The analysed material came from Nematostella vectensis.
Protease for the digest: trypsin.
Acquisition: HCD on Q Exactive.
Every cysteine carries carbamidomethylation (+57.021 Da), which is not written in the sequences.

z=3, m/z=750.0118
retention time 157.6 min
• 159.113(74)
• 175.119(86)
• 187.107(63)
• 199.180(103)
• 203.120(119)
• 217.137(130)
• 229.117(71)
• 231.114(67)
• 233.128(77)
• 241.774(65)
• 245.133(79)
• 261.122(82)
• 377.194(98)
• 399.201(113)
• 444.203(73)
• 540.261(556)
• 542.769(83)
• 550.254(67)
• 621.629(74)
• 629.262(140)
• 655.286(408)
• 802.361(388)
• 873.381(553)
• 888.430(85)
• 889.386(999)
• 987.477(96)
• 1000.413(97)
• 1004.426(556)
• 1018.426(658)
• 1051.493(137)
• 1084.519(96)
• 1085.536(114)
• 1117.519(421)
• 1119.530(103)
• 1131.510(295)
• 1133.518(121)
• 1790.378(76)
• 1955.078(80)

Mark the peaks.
{"y1 +R": 175.119, "y3 +MA": 377.194, "y4 +Y": 540.261, "y5 +D": 655.286, "y6 +F": 802.361, "y7 +S": 889.386, "y8 +E": 1018.426, "y9 +L": 1131.510, "b5": 629.262, "b7 +LM": 873.381, "b8 +M": 1004.426, "b9 +L": 1117.519, "y8-18": 1000.413, "b9-18^2": 550.254, "internal LM-28": 217.137, "internal DL": 229.117, "internal LM": 245.133}

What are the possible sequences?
{"TQFHDLMMLLESFDYMAR": 0.99}

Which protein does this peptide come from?
Tudor domain-containing protein (NEMVEDRAFT_v1g246510, A7SP53), residues 301 to 318.

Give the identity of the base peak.
m/z 889.386 represents y7, namely the last 7 residues (SFDYMAR), charge 1+.

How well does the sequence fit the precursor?
The deviation from the calculated m/z of 750.0127 is -1.2 ppm.